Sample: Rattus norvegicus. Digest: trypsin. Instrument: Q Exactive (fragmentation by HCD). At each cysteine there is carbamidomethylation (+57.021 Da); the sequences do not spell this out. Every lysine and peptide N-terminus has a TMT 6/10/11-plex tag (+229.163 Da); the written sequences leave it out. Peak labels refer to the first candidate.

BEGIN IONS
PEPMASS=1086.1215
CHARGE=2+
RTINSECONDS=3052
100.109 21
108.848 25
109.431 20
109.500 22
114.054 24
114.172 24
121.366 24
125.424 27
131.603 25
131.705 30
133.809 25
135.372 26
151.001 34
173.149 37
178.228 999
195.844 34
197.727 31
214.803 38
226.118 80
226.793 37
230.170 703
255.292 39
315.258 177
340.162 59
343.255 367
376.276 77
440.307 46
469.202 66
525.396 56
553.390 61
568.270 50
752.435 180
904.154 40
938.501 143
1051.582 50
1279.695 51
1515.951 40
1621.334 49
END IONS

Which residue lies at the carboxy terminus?
Lysine, K.

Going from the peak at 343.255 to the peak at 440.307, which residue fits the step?
The separation is 97.052, consistent with proline (P) at residue mass 97.053.

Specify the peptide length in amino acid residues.
16 amino acid residues.

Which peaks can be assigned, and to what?
mz,ion
376.28,y1 +K
752.44,y5
938.50,y7 +AD
1051.58,y8 +I
1279.70,y10 +EV
343.26,b1 +L
440.31,b2 +P
553.39,b3 +L
315.26,a1
525.40,a3
340.16,internal PQN
469.20,internal PQNE
568.27,internal PQNEV
230.17,cleaved tag

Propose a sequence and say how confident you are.
- LPLPQNEVIADTSSTK (confidence 0.99)

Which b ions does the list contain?
b1, b2 and b3.

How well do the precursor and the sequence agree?
theoretical_mz=1086.1198; error=+1.5 ppm.